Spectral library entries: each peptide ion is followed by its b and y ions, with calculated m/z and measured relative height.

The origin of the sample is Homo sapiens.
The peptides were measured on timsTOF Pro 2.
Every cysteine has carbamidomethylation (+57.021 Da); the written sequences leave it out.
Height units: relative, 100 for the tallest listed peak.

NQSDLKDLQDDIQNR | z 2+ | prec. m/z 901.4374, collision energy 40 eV
    289.162 31 <y(2)>
    445.168 100 <b(4)>
    530.305 51 <y(4)>
    558.252 35 <b(5)>
    645.331 49 <y(5)>
    686.347 14 <b(6)>
    760.358 65 <y(6)>
    801.374 86 <b(7)>
    888.417 78 <y(7)>
    914.458 66 <b(8)>
    1001.501 14 <y(8)>
    1116.528 19 <y(9)>
    1157.543 16 <b(10)>
    1244.623 68 <y(10)>
    1272.570 62 <b(11)>
    1357.707 74 <y(11)>
    1385.654 41 <b(12)>
    1559.766 28 <y(13)>

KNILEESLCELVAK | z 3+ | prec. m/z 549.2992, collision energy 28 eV
    317.218 25 <y(3)>
    356.229 11 <b(3)>
    360.191 73 <y(6)(2+)>
    407.719 100 <b(7)(2+)>
    416.733 41 <y(7)(2+)>
    430.302 23 <y(4)>
    469.313 65 <b(4)>
    559.345 82 <y(5)>
    598.356 74 <b(5)>
    702.376 10 <y(12)(2+)>
    719.376 81 <y(6)>
    727.398 24 <b(6)>
    814.430 11 <b(7)>
    832.460 51 <y(7)>
    919.492 23 <y(8)>
    927.515 39 <b(8)>
    1216.588 24 <b(10)>

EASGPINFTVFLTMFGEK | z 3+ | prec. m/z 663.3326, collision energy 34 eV
    306.147 14 <y(5)(2+)>
    333.177 53 <y(3)>
    442.193 80 <b(5)>
    480.245 68 <y(4)>
    555.277 51 <b(6)>
    611.286 40 <y(5)>
    660.339 25 <y(11)(2+)>
    669.320 49 <b(7)>
    712.333 100 <y(6)>
    717.360 12 <y(12)(2+)>
    825.417 55 <y(7)>
    972.486 12 <y(8)>
    1016.505 12 <b(10)>
    1071.554 13 <y(9)>
    1172.602 24 <y(10)>
    1319.670 13 <y(11)>

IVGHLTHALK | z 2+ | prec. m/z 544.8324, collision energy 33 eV
    147.113 18 <y(1)>
    213.160 21 <b(2)>
    260.197 14 <y(2)>
    270.181 6 <b(3)>
    331.234 20 <y(3)>
    407.240 11 <b(4)>
    468.293 100 <y(4)>
    520.324 32 <b(5)>
    569.341 64 <y(5)>
    621.372 17 <b(6)>
    682.425 67 <y(6)>
    758.431 21 <b(7)>
    819.484 3 <y(7)>
    829.468 16 <b(8)>
    876.505 74 <y(8)>
    942.552 2 <b(9)>
    975.573 16 <y(9)>

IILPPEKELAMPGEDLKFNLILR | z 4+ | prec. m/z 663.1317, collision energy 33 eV
    340.259 4 <b(3)>
    401.287 11 <y(3)>
    452.292 20 <y(7)(2+)>
    508.834 34 <y(8)(2+)>
    514.371 13 <y(4)>
    517.318 14 <b(9)(2+)>
    566.348 14 <y(9)(2+)>
    628.414 4 <y(5)>
    659.380 15 <y(11)(2+)>
    663.408 18 <b(6)>
    707.906 100 <y(12)(2+)>
    775.482 26 <y(6)>
    808.945 12 <y(14)(2+)>
    903.577 42 <y(7)>
    920.545 23 <b(8)>
    930.008 4 <y(16)(2+)>
    1016.661 18 <y(8)>
    1033.629 15 <b(9)>
    1104.666 19 <b(10)>
    1107.104 22 <y(19)(2+)>
    1131.688 19 <y(9)>
    1414.805 18 <y(12)>
    1545.846 10 <y(13)>

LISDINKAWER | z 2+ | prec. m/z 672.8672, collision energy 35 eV
    304.162 67 <y(2)>
    429.234 100 <b(4)>
    490.241 81 <y(3)>
    542.318 17 <b(5)>
    561.278 73 <y(4)>
    656.361 34 <b(6)>
    689.373 95 <y(5)>
    803.416 80 <y(6)>
    1031.527 16 <y(8)>
    1118.559 86 <y(9)>
    1231.643 64 <y(10)>

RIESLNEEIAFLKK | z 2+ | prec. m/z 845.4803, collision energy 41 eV
    275.208 64 <y(2)>
    388.292 23 <y(3)>
    399.235 58 <b(3)>
    535.360 86 <y(4)>
    606.397 100 <y(5)>
    713.394 8 <b(6)>
    719.481 42 <y(6)>
    842.437 8 <b(7)>
    848.524 9 <y(7)>
    971.479 23 <b(8)>
    977.567 41 <y(8)>
    1084.563 18 <b(9)>
    1155.600 10 <b(10)>
    1291.726 42 <y(11)>
    1302.669 25 <b(11)>
    1415.753 19 <b(12)>
    1533.852 9 <y(13)>

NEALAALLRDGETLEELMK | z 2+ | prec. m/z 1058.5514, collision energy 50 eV
    278.153 41 <y(2)>
    315.130 14 <b(3)>
    428.214 16 <b(4)>
    499.251 57 <b(5)>
    520.280 77 <y(4)>
    570.288 67 <b(6)>
    649.323 16 <y(5)>
    762.407 59 <y(6)>
    796.456 30 <b(8)>
    863.454 34 <y(7)>
    952.557 100 <b(9)>
    1049.518 16 <y(9)>
    1067.584 61 <b(10)>
    1124.606 14 <b(11)>
    1164.545 39 <y(10)>
    1253.648 31 <b(12)>
    1320.646 14 <y(11)>
    1354.696 17 <b(13)>
    1467.780 14 <b(14)>
    1596.823 73 <b(15)>

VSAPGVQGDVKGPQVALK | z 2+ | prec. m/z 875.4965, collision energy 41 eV
    260.197 100 <y(2)>
    331.234 17 <y(3)>
    412.219 17 <b(5)>
    430.302 23 <y(4)>
    511.287 67 <b(6)>
    558.361 67 <y(5)>
    639.346 42 <b(7)>
    655.414 84 <y(6)>
    712.435 67 <y(7)>
    811.394 14 <b(9)>
    840.530 30 <y(8)>
    910.463 19 <b(10)>
    939.599 14 <y(9)>
    1054.625 51 <y(10)>
    1095.579 96 <b(12)>
    1111.647 33 <y(11)>
    1239.706 30 <y(12)>
    1338.774 49 <y(13)>
    1419.759 14 <b(15)>
    1492.848 32 <y(15)>
    1563.885 71 <y(16)>

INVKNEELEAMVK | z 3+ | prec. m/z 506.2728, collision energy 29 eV
    228.134 58 <b(2)>
    327.203 24 <b(3)>
    377.222 18 <y(3)>
    455.298 58 <b(4)>
    531.760 20 <y(9)(2+)>
    569.341 18 <b(5)>
    577.301 88 <y(5)>
    595.808 44 <y(10)(2+)>
    636.319 20 <b(11)(2+)>
    645.342 57 <y(11)(2+)>
    685.853 11 <b(12)(2+)>
    690.385 100 <y(6)>
    698.383 47 <b(6)>
    702.364 22 <y(12)(2+)>
    819.428 18 <y(7)>
    827.426 37 <b(7)>
    948.471 38 <y(8)>
    1062.514 50 <y(9)>
    1190.609 8 <y(10)>